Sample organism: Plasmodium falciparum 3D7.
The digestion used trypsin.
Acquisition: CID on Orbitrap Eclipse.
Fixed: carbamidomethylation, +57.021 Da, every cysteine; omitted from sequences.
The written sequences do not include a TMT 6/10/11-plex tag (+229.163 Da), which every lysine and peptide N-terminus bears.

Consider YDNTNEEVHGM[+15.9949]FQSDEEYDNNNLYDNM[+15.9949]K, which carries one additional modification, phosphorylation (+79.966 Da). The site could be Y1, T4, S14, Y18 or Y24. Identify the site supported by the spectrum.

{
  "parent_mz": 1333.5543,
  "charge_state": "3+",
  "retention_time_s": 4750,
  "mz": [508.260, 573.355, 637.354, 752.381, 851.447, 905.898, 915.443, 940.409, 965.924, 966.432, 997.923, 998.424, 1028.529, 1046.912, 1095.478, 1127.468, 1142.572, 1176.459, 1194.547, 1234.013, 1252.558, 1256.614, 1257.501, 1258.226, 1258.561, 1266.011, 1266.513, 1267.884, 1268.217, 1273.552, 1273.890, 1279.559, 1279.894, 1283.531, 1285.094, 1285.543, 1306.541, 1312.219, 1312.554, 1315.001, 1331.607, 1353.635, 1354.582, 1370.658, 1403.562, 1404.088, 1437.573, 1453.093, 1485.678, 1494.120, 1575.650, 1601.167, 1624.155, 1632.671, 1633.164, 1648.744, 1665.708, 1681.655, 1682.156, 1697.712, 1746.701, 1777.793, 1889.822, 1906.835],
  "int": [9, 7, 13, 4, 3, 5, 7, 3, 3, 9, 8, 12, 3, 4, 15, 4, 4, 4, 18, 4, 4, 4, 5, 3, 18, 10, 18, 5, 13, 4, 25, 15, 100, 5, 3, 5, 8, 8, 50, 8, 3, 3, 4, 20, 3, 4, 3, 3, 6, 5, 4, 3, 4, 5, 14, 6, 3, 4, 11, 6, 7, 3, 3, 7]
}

S14 is the site: YDNTNEEVHGM[+15.9949]FQS[+79.9663]DEEYDNNNLYDNM[+15.9949]K. Ion evidence (b15^2+ at 1046.912, y11 at 1648.744 and y13 at 1906.835) fits S14, not Y18. There is a fit between b6 at 966.432, b7 at 1095.478 and b8 at 1194.547 and S14, and none between b6 at 966.432, b7 at 1095.478 and b8 at 1194.547 and T4. The modification must be on S14, not on Y24, to fit b19^2+ at 1315.001, y9 at 1370.658 and y13 at 1906.835.

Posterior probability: 0.99
Marked peaks: y9 1370.658, b8 1194.547, b19-H3PO4^2+ isotope 1266.513, b7 1095.478, b25-H3PO4^2+ isotope 1633.164, y3 637.354, b15-H3PO4^2+ isotope 998.424, b25^2+ isotope 1682.156, b19-H3PO4^2+ 1266.011, b6 966.432, b2 508.260, prec-CH4SO^3+ 1312.219, b19^2+ 1315.001, b15-H3PO4^2+ 997.923, y13 1906.835, y5 915.443, y3-CH4SO 573.355, y10 1485.678, y11 1648.744, y19-H3PO4^2+ 1285.543, b25-H3PO4^2+ 1632.671, b13^2+ 905.898, y4 752.381, b15^2+ 1046.912, y7 1142.572, b25^2+ 1681.655, y8 1256.614, y12 1777.793, y5-CH4SO 851.447, b9 1331.607, b14-H3PO4^2+ 940.409, y6 1028.529, y13-NH3 1889.822, y9-NH3 1353.635, b12-NH3 1665.708